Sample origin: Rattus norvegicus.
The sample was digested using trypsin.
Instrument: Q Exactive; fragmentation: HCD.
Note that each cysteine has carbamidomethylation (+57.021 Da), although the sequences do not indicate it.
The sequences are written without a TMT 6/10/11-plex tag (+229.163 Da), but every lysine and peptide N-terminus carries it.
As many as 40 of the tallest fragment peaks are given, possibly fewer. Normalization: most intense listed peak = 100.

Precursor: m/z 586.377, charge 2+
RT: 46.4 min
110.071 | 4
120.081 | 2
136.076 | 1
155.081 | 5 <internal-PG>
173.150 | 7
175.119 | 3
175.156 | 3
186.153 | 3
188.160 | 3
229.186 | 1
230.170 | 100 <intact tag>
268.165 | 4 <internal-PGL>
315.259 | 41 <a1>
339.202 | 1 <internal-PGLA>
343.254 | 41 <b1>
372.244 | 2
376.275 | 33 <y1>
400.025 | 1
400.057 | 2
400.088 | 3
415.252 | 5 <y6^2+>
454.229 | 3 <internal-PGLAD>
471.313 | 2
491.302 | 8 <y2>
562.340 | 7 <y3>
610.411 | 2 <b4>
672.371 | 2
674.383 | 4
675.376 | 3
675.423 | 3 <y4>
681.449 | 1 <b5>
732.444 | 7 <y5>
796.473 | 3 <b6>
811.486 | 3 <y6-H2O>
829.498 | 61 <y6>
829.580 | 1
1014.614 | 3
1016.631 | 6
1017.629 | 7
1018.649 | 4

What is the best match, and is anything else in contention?
IPGLADK
Chance of being right: 0.99

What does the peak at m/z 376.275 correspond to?
The ion at m/z 376.275 is y1, corresponding to the last residue (K), charge 1+.

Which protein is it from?
Cytochrome P450 2D1 (Cyp2d1, P10633), residues 236 to 242; it is shared, with other genes numbering 3.